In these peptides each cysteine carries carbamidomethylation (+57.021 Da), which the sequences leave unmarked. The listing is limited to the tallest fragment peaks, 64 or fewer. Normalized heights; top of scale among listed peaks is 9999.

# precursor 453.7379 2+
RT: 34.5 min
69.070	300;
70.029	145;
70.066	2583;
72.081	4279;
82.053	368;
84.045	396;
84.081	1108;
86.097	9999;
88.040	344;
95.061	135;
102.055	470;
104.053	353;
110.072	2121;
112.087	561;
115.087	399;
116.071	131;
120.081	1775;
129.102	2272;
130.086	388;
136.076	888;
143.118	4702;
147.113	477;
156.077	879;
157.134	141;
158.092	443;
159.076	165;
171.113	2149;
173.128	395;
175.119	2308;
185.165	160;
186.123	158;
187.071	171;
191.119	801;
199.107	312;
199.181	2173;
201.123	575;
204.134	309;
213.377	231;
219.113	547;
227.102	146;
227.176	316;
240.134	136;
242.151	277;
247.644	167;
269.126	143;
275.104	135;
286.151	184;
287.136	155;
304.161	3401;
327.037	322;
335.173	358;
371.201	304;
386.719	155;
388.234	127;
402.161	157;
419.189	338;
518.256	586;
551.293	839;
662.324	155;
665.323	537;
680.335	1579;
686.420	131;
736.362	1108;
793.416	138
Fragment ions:
- 175.12: y_1
- 304.16: y_2
- 419.19: y_3
- 518.26: y_4
- 665.32: y_5
- 736.36: y_6
- 171.11: b_2
- 242.15: b_3
- 158.09: y_1-17
- 286.15: y_2-18
- 287.14: y_2-17
- 402.16: y_3-17
- 143.12: a_2
- 72.08: V immonium
- 84.05: E-18 immonium
- 88.04: D immonium
- 102.06: E immonium
- 112.09: R-17 immonium
- 120.08: F immonium
Peptide matches:
  AVAFVDER: firm, 99%
Formula: C40H63N11O13
Share of listed intensity explained: 42%
Backbone bonds with an ion: 6 of 7
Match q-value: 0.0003
Protein: Squalene-hopene/tetraprenyl-beta-curcumene cyclase (SAMN04488557_2543, A0A1I7NKX1)
Location: 265-272

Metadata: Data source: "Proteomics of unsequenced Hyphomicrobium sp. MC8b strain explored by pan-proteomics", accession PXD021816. Sample organism: Hyphomicrobium sp. MC8b. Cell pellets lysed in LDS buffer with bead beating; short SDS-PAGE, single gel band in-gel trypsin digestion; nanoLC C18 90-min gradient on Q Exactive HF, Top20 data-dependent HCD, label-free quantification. Conditions of this sample: strain: MC8b; material: cells; medium: mineral minimal medium; time: exponential phase; genome: PRJEB40967. Digestion of the proteins employed trypsin. The instrument in this experiment was Q Exactive HF.